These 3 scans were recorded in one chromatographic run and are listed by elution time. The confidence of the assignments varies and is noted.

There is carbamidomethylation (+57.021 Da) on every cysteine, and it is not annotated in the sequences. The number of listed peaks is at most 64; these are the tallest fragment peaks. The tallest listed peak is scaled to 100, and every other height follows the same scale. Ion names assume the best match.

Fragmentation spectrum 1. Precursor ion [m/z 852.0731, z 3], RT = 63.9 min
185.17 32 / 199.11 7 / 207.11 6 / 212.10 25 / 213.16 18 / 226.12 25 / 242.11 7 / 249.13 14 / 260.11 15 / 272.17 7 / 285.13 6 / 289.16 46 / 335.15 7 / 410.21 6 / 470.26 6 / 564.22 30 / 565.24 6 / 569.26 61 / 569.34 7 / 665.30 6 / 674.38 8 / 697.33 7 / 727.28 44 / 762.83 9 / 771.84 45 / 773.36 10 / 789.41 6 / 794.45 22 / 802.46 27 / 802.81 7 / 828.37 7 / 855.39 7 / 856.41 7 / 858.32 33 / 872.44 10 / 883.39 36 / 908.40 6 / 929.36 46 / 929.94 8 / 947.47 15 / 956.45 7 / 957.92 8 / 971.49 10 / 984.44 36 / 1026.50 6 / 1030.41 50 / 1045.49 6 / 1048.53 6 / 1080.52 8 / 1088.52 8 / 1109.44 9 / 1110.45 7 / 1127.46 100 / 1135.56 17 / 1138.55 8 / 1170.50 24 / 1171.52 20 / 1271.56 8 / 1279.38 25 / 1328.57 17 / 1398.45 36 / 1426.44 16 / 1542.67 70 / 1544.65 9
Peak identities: a2 at 185.17, b2 at 213.16, GPS internal at 242.11, y4++ at 285.13, y2 at 335.15, PSSVV internal at 470.26, y4 at 569.26, y5 at 697.33, y7 at 883.39, y8 at 984.44, y9 at 1170.50, y10 at 1271.56, y11 at 1328.57
Candidates:
* LVGPSSVVCLPN(+0.98)GTWTGEQPHCR picked at isotope +2: 85%
* LVGPSSVVCLPNGTWTGEQPHCR picked at isotope +3: 5%
A deamidated peptide is hard to tell from a heavier isotope of the unmodified one.
Theoretical neutral mass: 2551.1948 Da

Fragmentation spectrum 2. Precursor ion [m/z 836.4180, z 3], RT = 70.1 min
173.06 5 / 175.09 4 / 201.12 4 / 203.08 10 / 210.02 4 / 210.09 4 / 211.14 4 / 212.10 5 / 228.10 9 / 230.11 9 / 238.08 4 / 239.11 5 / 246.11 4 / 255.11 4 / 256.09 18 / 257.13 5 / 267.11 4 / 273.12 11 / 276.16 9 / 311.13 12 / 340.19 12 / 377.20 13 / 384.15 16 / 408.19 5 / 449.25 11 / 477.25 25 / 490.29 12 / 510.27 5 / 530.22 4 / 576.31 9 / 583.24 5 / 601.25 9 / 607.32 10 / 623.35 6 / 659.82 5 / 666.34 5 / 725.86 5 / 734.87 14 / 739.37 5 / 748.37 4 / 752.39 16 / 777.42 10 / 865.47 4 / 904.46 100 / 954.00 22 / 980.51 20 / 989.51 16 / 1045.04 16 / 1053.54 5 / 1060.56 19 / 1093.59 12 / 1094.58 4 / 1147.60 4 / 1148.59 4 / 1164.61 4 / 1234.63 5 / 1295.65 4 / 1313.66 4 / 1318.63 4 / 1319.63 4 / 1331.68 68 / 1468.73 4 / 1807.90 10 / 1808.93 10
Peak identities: b2 at 173.06, a3 at 246.11, b3-H2O at 256.09, y2 at 276.16, y3 at 377.20, b4-H2O at 384.15, y4 at 490.29, b5 at 530.22, b6-H2O at 583.24, b6 at 601.25
Candidates:
* DGTQQAVPLEHPSSPWGLN(+0.98)LTEK picked at isotope +2: 55%
* DGTQQAVPLEHPSSPWGLNLTEK picked at isotope +3: 35%
A deamidated peptide is hard to tell from a heavier isotope of the unmodified one.

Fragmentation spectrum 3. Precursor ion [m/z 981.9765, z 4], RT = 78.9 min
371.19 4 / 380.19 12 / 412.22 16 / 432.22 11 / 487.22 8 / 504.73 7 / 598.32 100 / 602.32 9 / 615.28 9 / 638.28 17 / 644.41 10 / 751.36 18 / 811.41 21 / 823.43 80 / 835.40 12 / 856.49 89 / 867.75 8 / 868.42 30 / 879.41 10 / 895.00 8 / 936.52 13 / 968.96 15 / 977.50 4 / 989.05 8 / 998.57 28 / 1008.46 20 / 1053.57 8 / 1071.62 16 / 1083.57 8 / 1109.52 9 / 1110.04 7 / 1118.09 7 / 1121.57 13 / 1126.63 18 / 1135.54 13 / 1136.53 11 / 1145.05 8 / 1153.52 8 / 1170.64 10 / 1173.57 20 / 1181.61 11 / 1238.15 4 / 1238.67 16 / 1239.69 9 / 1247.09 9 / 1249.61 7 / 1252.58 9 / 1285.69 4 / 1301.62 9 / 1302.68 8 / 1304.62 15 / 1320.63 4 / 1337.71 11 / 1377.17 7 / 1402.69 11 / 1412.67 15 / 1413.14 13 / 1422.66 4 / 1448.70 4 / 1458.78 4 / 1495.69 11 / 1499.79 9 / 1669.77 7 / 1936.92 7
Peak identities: y7++ at 412.22, b5 at 487.22, y5 at 598.32, b7 at 615.28, b9 at 811.41, y7 at 823.43, b19++ at 835.40, b10 at 868.42, y8 at 936.52, b22++ at 968.96, b23-H2O++ at 1008.46, y9 at 1083.57, b25++ at 1109.52, b13 at 1135.54, b26-NH3++ at 1136.53, b26++ at 1145.05, b27++ at 1173.57, b28++ at 1247.09, b29++ at 1304.62, b16 at 1402.69, b31-H2O++ at 1412.67, b31-NH3++ at 1413.14, b19 at 1669.77, b22 at 1936.92
Candidates:
* GRTGDAGPVGPP(+15.99)GPP(+15.99)GP(+15.99)PGP(+15.99)PGPPSAGFDFSFLPQPPQEK: 10%
* GRTGDAGPVGPP(+15.99)GP(+15.99)PGP(+15.99)PGPP(+15.99)GPPSAGFDFSFLPQPPQEK: 10%
* GRTGDAGPVGPP(+15.99)GP(+15.99)PGPP(+15.99)GP(+15.99)PGPPSAGFDFSFLPQPPQEK: 10%
* GRTGDAGPVGPP(+15.99)GP(+15.99)P(+15.99)GPPGP(+15.99)PGPPSAGFDFSFLPQPPQEK: 5%
* anything else: 65%
Localization is not certain.

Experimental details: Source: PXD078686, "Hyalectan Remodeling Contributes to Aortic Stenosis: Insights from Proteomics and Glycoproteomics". The sample was prepared from Homo sapiens. Conditions of this sample: material: aortic valve leaflet; extract: 4 M guanidine hydrochloride extract (core matrisome), deglycosylated. Proteolytic enzyme: trypsin. Mass spectrometer: Q Exactive HF. Fragmentation method: HCD.